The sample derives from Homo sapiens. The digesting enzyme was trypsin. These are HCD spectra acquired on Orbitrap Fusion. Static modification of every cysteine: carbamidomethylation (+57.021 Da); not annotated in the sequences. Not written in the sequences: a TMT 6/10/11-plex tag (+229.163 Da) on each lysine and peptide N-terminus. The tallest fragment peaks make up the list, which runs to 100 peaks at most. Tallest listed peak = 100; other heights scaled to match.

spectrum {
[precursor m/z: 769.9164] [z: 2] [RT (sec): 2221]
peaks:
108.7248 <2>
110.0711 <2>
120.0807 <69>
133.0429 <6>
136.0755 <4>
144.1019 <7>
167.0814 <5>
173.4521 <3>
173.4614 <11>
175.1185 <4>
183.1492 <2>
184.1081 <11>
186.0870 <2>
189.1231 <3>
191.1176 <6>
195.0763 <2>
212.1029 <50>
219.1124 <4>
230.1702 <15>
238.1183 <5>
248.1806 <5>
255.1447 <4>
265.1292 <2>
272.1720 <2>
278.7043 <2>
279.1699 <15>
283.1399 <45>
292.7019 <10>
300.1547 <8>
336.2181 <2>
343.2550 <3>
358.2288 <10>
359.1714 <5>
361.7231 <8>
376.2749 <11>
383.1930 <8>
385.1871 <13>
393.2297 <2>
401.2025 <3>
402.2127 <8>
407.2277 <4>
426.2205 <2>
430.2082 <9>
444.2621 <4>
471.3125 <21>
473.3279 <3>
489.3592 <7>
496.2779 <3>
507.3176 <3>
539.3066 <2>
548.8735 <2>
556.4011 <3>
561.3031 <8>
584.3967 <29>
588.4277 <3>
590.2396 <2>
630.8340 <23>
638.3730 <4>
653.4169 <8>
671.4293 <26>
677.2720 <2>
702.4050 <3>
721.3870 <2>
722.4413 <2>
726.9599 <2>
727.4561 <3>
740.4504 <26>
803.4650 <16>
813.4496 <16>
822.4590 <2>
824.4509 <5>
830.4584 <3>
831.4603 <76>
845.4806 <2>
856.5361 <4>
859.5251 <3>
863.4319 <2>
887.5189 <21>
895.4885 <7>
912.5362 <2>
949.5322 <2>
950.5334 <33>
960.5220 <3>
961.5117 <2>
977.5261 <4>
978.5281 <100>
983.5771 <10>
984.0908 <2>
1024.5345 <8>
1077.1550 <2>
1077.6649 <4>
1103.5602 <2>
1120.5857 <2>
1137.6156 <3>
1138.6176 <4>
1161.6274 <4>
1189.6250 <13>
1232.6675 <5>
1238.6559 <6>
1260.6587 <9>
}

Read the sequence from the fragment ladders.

Neutral precursor mass: 1537.818 Da, from m/z 769.9164 at charge 2+.

b series | from N-terminus | start H+ (1.007):
b1 358.2288: +357.2215 = Q with the terminal +229.16
b2 471.3125: +113.0837 = L/I
b3 584.3967: +113.0842 = L/I
b4 671.4293: +87.0326 = S
b5 831.4603: +160.0310 = C(+57.02)
b6 978.5281: +147.0678 = F
b8 1189.6250: +211.0969 = possibly N + P
b9 1260.6587: +71.0337 = A
From the end of the b ladder to the whole peptide (MH+, less water): 260.16 = possibly F + L/I

Result: QLLSCF[211.0969]A[260.16], incomplete where a mass is shown. Mass does not tell L from I, so L stands for either.

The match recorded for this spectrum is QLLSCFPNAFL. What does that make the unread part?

PN weighs 211.096, for the gap of 211.0969.
FL weighs 260.152, for the gap of 260.16.
Calculated mass 1537.817 Da; observed 1537.818 Da.

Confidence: 0.99
Matched peaks:
m/z 120.08: imm F
m/z 133.04: imm C(cam)
m/z 184.11: int PN-CO
m/z 186.09: int NA
m/z 191.12: int AF-CO
m/z 212.10: int PN
m/z 219.11: int AF
m/z 230.17: whole tag
m/z 279.17: y2
m/z 283.14: int PNA
m/z 358.23: b1
m/z 359.17: int FPN
m/z 430.21: int FPNA
m/z 471.31: b2
m/z 556.40: a3
m/z 561.30: y5
m/z 584.40: b3
m/z 653.42: b4-H2O
m/z 671.43: b4
m/z 803.47: a5
m/z 813.45: b5-H2O
m/z 831.46: b5
m/z 950.53: a6
m/z 960.52: b6-H2O
m/z 978.53: b6
m/z 1161.63: a8
m/z 1189.63: b8
m/z 1232.67: a9
m/z 1260.66: b9